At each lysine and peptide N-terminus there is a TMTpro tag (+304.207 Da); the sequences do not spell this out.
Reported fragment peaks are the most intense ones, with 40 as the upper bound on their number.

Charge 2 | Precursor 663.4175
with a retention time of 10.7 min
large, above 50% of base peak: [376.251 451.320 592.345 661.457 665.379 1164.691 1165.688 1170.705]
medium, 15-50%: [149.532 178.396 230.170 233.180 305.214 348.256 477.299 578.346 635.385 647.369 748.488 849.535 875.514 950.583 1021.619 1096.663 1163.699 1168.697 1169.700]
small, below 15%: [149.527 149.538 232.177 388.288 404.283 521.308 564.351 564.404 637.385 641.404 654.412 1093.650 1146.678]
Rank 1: ATTSPLK
Certainty: 0.99
Modifications: only the fixed ones; Chemical formula: C47[13C]14H106N10[15N]4O17; Error: -0.5 ppm; Share of listed intensity explained: 44%; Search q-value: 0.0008; Protein match: mRNA export factor GLE2 (GLE2, P40066); Species: Saccharomyces cerevisiae; Neutral mass: 1324.820 Da; Order taken from the database: none
Fragment assignments: tag ion at 305.21, a1 at 348.26, b1 at 376.25, y1 at 451.32, b2 at 477.30, y2 at 564.40, b3 at 578.35, a4 at 637.39, b4-18 at 647.37, p-18^2 at 654.41, y3 at 661.46, b4 at 665.38, y4 at 748.49, y5 at 849.54, b6 at 875.51, y6 at 950.58

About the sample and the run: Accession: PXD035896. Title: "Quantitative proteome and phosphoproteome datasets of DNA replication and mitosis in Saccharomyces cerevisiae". The sample under study is from Saccharomyces cerevisiae. Recorded for this sample: strain: W303; material: cells; genotype: wild type; medium: YEPD (yeast extract, peptone, glucose); method: TMT isobaric labelling. The digestion used trypsin. Peptide fragmentation: HCD.